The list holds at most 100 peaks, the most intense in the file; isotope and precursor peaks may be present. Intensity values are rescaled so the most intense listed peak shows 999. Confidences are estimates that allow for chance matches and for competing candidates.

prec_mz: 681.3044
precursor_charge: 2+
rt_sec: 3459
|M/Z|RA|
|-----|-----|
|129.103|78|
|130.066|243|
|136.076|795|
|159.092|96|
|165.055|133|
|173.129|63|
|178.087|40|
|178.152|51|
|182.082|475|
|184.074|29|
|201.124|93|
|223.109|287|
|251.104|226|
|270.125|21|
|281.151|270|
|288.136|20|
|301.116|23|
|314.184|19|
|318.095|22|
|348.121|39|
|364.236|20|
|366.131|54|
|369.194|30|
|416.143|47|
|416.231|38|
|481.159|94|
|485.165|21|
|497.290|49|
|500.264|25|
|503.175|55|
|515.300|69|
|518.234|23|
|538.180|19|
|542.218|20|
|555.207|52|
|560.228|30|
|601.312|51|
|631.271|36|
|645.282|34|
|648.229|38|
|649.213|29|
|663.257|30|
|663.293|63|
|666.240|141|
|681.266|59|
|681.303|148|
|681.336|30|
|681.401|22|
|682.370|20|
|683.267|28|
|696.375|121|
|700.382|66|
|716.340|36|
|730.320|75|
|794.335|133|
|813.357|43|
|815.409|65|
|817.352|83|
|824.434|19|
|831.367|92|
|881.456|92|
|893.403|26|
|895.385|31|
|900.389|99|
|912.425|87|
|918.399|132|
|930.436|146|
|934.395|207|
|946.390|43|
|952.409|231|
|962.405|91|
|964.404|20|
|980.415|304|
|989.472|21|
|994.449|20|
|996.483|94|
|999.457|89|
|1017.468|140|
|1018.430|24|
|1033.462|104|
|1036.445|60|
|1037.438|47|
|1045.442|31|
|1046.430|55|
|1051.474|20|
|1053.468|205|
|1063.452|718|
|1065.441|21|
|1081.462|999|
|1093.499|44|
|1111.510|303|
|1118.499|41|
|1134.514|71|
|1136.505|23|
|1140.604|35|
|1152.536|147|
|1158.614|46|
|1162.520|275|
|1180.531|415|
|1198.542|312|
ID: YSDDGQKWTVY - confident, 99%
Modified residues: none
Formula: C62H84N14O21
Error: +0.5 ppm
Intensity explained: 67%
Backbone bonds with an ion: 10 of 10
Species: Homo sapiens
Neutral mass: 1360.594 Da
Explained peaks:
182.082 y1
281.151 y2
696.375 y5
824.434 y6
881.456 y7
996.483 y8
1111.510 y9
1198.542 y10
251.104 b2
366.131 b3
481.159 b4
538.180 b5
666.240 b6
794.335 b7
980.415 b8
1081.462 b9
1180.531 b10
1093.499 y9-H2O
348.121 b3-H2O
648.229 b6-H2O
649.213 b6-NH3
962.405 b8-H2O
1063.452 b9-H2O
1162.520 b10-H2O
223.109 a2
1053.468 a9
1152.536 a10
681.303 p++
173.129 internal-TV-CO
201.124 internal-TV
270.125 internal-WT-H2O
288.136 internal-WT
301.116 internal-DGQ
314.184 internal-GQK
318.095 internal-SDD
416.143 internal-DDGQ
416.231 internal-KWT
500.264 internal-GQKW
515.300 internal-KWTV
136.076 imm(Y)
159.092 imm(W)

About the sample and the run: This sample is of Homo sapiens origin. The sample: strain: HCT116; material: colon cancer cells. Sample preparation did not include digestion with a protease. The peptides were measured on Orbitrap Fusion Lumos.